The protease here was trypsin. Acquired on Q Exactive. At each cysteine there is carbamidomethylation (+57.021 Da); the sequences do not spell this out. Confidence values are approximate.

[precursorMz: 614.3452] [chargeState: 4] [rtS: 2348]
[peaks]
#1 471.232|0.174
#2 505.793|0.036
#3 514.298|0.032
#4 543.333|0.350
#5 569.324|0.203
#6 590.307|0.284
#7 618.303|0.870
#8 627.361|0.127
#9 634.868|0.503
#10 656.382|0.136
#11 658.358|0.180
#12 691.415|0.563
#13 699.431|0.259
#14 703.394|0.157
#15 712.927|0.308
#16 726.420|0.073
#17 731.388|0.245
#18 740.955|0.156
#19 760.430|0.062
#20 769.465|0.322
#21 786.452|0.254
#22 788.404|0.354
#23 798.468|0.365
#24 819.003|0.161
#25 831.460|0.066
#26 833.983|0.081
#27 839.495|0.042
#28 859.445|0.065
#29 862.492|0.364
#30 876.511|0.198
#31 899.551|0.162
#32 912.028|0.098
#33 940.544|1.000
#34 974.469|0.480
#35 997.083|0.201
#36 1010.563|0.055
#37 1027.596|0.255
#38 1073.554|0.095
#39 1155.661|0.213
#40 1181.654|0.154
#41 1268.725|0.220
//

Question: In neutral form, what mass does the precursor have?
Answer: Neutral mass = 4 × (m/z − 1.00728) = 2453.352 Da.

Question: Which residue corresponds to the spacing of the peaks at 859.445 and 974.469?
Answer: The residue mass of aspartate (D) is 115.027, which matches the gap of 115.024.

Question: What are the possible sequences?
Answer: RAEGGFLGADVILQQLKDGPTIR
Confidence: 99%

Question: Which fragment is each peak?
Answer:
543.333: y5
658.358: y6 +D
786.452: y7 +K
899.551: y8 +L
1027.596: y9 +Q
514.298: y9++
1155.661: y10 +Q
1268.725: y11 +L
634.868: y11++
691.415: y12++ +I
740.955: y13++ +V
798.468: y14++ +D
833.983: y15++ +A
862.492: y16++ +G
471.232: b5
618.303: b6 +F
731.388: b7 +L
788.404: b8 +G
859.445: b9 +A
974.469: b10 +D
1073.554: b11 +V
1010.563: y9-NH3
505.793: y9-NH3++
569.324: y10-H2O++
590.307: a6
703.394: a7

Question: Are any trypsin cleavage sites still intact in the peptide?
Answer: Cleavage was missed after R1 and K17, for a total of 2.

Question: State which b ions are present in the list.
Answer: b5, b6, b7, b8, b9, b10 and b11.

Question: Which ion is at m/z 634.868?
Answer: At m/z 634.868 the ion is y11++, which denotes the last 11 residues (LQQLKDGPTIR), charge 2+.